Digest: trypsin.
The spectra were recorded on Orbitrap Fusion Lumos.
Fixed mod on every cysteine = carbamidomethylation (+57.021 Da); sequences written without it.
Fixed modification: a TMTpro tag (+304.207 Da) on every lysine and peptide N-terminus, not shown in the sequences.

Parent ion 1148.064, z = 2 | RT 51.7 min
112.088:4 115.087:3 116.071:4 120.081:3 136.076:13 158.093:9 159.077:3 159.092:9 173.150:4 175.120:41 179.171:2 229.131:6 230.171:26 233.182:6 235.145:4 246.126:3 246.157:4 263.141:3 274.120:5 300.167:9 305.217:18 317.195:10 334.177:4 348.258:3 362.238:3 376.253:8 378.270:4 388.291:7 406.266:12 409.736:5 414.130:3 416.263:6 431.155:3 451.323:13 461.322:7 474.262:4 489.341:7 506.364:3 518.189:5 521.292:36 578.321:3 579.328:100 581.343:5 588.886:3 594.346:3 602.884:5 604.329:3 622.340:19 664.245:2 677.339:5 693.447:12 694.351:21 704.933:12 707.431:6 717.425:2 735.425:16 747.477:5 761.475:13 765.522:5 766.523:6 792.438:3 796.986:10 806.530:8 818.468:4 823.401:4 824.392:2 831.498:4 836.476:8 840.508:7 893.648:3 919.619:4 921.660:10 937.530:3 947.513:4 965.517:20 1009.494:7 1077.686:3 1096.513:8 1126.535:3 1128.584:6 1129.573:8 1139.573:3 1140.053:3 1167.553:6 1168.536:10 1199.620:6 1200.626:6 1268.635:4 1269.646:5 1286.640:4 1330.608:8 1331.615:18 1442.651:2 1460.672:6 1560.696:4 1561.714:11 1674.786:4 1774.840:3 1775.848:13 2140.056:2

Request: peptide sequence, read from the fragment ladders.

A precursor at m/z 1148.064 with charge 2+ means a neutral mass of 2294.113 Da.

y series (read from the C-terminus; start 19.018, water plus a proton):
y1 175.120: +156.102 = R
y2 246.157: +71.037 = A
y3 317.195: +71.038 = A
y4 416.263: +99.068 = V
y5 579.328: +163.065 = Y
y6 694.351: +115.023 = D
y7 823.401: +129.050 = E
y9 1096.513: +273.112 = a gap, perhaps C(+57.02) + L/I, or S + W
y10 1167.553: +71.040 = A
y11 1330.608: +163.055 = Y
y13 1560.696: +230.088 = a gap, perhaps E + T
y15 1774.840: +214.144 = a gap, perhaps L/I + T
Between the last y ion and the whole peptide (MH+): 520.28 = a gap, perhaps D + T, or E + S, after taking off the terminal +304.21

Reading from the N-terminal end, the b series starts at a proton (1.007):
b1 406.266: +405.259 = T with the terminal +304.21
b2 521.292: +115.026 = D
b3 622.340: +101.048 = T
b4 735.425: +113.085 = L/I
b5 836.476: +101.051 = T
b6 965.517: +129.041 = E
b7 1128.584: +163.067 = Y
b8 1199.620: +71.036 = A
b9 1286.640: +87.020 = S

Between the cleavages of b 1286.640 and y 823.401, by the precursor mass: 186.09 = W

Assigned peptide TDTLTEYASWEDYVAAR, theoretical mass 2294.103 Da. Note that the steps do not separate L from I.

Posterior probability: 0.99
Assigned peaks: 579.328: y5; 175.120: y1; 521.292: b2; 694.351: y6; 965.517: b6; 622.340: b3; 305.217: whole tag; 735.425: b4; 136.076: immonium Y; 406.266: b1; 317.195: y3; 159.092: immonium W; 158.093: y1-NH3; 300.167: y3-NH3; 836.476: b5; 1096.513: y9; 1330.608: y11; 1128.584: b7; 707.431: a4; 1167.553: y10; 416.263: y4; 1200.626: b8 iso1; 229.131: y2-NH3; 1199.620: b8; 274.120: int(SW); 518.189: int(SWED); 1269.646: b9-H2O iso1; 1560.696: y13; 947.513: b6-H2O; 823.401: y7; 246.157: y2; 334.177: int(YVA); 112.088: immonium R-NH3; 1268.635: b9-H2O; 818.468: b5-H2O; 235.145: int(YV-CO); 378.270: a1; 1286.640: b9; 263.141: int(YV); 604.329: b3-H2O; 594.346: a3; 246.126: int(SW-CO); 159.077: int(AS); 1774.840: y15